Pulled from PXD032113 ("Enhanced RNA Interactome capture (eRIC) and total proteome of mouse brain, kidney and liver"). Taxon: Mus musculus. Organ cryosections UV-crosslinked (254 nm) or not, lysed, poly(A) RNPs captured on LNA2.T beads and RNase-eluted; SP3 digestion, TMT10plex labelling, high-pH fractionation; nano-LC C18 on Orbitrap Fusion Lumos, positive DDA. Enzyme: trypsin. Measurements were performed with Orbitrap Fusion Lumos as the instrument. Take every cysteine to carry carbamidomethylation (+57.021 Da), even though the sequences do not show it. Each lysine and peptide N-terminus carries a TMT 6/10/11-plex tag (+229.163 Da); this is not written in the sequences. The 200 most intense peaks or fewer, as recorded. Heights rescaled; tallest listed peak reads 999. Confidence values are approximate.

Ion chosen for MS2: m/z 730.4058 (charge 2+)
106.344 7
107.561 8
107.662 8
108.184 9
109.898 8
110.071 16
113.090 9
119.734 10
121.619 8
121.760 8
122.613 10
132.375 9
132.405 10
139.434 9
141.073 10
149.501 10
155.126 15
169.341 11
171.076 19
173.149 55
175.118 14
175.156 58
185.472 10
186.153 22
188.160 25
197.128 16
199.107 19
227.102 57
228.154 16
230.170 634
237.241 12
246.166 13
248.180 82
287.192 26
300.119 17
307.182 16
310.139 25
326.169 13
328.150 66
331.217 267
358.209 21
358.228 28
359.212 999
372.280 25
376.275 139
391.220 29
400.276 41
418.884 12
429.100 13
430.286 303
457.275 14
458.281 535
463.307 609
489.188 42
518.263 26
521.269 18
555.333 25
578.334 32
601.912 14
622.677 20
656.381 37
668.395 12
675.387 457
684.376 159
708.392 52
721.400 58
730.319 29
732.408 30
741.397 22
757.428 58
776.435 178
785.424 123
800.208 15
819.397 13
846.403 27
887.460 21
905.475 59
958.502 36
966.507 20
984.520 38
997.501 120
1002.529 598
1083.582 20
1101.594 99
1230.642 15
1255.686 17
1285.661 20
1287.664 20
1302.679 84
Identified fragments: y1 = 376.275, y2 = 463.307, y3 = 578.334, y4 = 675.387, y5 = 776.435, y6 = 905.475, y7 = 1002.529, y8 = 1101.594, b1 = 359.212, b2 = 458.281, b3 = 555.333, b4 = 684.376, b5 = 785.424, b7 = 997.501, y6-H2O = 887.460, y7-H2O = 984.520, y8-H2O = 1083.582, a1 = 331.217, a2 = 430.286, a4 = 656.381, a5 = 757.428, parent-H2O++ = 721.400, internal VP = 197.128, internal TP = 199.107, internal PE = 227.102, internal PDS = 300.119, internal PET-H2O = 310.139, internal VPE = 326.169, internal PET = 328.150, tag ion = 230.170
Top candidate: EVPETPDSK (near certain)
Cleavages seen: 8 of 8
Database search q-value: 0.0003
Taxon: Mus musculus